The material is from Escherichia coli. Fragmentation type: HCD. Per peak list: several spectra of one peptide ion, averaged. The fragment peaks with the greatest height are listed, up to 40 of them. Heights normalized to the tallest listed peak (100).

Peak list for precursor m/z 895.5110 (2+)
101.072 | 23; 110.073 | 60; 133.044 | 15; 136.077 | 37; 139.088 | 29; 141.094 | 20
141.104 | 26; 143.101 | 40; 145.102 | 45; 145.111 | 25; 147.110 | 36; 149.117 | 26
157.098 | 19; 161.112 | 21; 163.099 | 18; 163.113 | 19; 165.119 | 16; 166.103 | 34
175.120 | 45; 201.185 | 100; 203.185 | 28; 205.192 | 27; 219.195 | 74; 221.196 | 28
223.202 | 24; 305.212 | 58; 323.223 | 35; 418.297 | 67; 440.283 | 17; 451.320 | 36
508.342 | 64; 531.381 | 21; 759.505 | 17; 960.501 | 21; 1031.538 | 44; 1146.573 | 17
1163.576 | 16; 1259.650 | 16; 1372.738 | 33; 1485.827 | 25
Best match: (itraq8)-ILLDAPC(cam)SATGVIR (90%)
PTMs: an iTRAQ 8-plex tag on the N-terminus and carbamidomethylation on C7; Theoretical neutral mass: 1789.0075 Da; Share of listed intensity explained: 27%; Bond coverage: 6 of 13; Organism: Escherichia coli
Peak labels:
  175.120 y1
  960.501 y9
  1031.538 y10
  1146.573 y11
  1259.650 y12
  1372.738 y13
  418.297 b1
  531.381 b2
  759.505 b4
  133.044 immonium C(cam)
  305.212 whole tag